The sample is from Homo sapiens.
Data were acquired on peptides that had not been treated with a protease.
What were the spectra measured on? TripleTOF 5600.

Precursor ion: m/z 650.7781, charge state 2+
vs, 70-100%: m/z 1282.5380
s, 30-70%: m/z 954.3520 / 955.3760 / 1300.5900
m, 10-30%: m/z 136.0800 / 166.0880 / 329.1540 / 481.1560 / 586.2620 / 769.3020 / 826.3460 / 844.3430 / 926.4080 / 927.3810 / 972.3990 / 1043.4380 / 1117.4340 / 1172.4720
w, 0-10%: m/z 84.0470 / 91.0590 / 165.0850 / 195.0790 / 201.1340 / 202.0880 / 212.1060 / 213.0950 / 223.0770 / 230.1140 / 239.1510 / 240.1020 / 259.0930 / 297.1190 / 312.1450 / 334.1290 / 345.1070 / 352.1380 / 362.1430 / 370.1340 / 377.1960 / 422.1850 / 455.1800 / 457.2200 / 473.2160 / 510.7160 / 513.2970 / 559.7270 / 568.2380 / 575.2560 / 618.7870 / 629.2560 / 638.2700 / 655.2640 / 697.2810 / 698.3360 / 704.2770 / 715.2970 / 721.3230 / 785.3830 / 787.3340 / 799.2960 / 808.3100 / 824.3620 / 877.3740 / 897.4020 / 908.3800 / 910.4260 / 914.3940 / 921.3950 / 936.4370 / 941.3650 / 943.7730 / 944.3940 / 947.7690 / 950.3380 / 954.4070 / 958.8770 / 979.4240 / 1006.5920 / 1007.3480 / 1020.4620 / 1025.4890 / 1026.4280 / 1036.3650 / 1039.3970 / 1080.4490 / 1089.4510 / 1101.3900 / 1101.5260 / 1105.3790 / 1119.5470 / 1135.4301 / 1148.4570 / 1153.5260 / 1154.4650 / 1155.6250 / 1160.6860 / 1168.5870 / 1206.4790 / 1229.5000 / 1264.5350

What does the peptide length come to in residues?
Number of residues: 10.

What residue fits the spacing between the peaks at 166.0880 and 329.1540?
The gap is 163.0660, which matches tyrosine (Y), residue mass 163.0633.

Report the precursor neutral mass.
Mass (neutral) 1299.542 Da, computed as (m/z − 1.00728) × 2.

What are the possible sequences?
QEEERDGQYF
Probability: 0.99

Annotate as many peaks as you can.
y1 = 166.0880; a2 = 230.1140; b2-H2O = 240.1020; y2 = 329.1540; b9-NH3^2 = 559.7270; b9^2 = 568.2380; y5 = 629.2560; b5-NH3 = 655.2640; b6-H2O = 769.3020; b6 = 787.3340; b7-H2O = 826.3460; b7 = 844.3430; y7 = 914.3940; b8-H2O = 954.4070; b8-NH3 = 955.3760; b8 = 972.3990; y8-NH3 = 1026.4280; y8 = 1043.4380; b9-H2O = 1117.4340; y9-H2O = 1154.4650; y9 = 1172.4720

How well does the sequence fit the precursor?
+3.8 ppm, based on a calculated m/z of 650.7757.

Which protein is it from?
RANBP2-like and GRIP domain-containing protein 1 (RGPD1, P0DJD0), residues 1310 to 1319 (other genes whose proteins hold it: 6).

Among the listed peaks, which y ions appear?
y1, y2, y5, y7, y8 and y9.